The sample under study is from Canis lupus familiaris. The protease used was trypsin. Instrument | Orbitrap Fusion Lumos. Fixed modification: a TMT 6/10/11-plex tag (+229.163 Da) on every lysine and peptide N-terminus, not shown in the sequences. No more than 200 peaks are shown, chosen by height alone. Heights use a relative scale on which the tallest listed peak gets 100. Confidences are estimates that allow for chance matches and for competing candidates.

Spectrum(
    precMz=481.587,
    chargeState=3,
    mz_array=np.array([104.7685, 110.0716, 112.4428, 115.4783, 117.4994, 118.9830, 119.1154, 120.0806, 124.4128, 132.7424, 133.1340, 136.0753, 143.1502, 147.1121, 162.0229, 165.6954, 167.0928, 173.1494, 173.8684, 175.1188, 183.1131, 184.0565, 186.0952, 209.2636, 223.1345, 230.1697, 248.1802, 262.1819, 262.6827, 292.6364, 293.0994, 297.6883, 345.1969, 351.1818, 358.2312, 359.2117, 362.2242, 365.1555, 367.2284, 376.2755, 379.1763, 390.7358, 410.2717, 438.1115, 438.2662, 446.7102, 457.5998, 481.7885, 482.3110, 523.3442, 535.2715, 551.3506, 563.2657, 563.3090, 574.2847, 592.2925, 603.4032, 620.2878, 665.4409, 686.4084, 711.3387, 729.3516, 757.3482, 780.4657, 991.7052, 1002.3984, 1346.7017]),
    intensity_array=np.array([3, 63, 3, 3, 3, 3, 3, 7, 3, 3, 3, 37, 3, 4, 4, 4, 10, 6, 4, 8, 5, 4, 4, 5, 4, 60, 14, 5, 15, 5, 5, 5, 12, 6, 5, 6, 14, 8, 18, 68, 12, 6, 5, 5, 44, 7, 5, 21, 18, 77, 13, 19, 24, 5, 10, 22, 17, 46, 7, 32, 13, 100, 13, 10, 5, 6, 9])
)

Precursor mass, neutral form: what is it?
Mass (neutral) 1441.739 Da, computed as (m/z − 1.00728) × 3.

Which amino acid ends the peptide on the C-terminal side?
Lysine (K).

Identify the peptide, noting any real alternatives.
DW[+31.9898]GHYFK (good)

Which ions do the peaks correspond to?
110.0716 -> imm H, 120.0806 -> imm F, 136.0753 -> imm Y, 230.1697 -> intact tag, 345.1969 -> b1, 376.2755 -> y1, 379.1763 -> b4++, 523.3442 -> y2, 535.2715 -> a2, 563.2657 -> b2, 592.2925 -> a3, 620.2878 -> b3, 686.4084 -> y3, 729.3516 -> a4, 757.3482 -> b4

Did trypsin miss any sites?
There are none.

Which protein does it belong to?
IF rod domain-containing protein (A0A8C0TP15), residues 126 to 132; the same sequence is also encoded elsewhere (other genes: 2).

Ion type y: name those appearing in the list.
y1, y2 and y3.